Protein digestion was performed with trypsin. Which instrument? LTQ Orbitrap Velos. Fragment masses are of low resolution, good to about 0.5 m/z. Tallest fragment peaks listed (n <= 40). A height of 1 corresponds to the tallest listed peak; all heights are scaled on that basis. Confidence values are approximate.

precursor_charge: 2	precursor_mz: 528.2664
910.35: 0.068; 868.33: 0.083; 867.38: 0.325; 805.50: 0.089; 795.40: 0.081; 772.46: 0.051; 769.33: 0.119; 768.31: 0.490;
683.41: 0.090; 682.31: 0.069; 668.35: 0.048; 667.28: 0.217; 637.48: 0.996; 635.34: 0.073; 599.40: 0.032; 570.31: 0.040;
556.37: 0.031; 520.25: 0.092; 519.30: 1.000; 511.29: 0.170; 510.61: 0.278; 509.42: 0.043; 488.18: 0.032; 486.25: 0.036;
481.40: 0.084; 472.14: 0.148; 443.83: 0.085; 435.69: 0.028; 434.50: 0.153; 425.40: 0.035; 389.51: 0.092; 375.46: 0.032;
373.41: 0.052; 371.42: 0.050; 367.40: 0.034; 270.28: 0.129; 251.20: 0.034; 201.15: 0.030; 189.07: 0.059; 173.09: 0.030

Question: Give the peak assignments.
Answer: b2 = 189.07 | y7^2 = 434.50 | y4 = 481.40 | p-H2O^2 = 519.30 | y5 = 667.28 | y5 M+1 = 668.35 | y6 = 768.31 | y6 M+1 = 769.33 | y7 = 867.38 | y7 M+1 = 868.33

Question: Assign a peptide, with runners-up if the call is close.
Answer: STVTWNYGK
Match probability: 0.90

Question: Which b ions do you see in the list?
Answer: b2.

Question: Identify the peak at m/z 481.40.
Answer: At m/z 481.40: y4, corresponding to the last 4 residues (NYGK), charge 1+.

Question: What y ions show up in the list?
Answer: y4, y5, y6 and y7.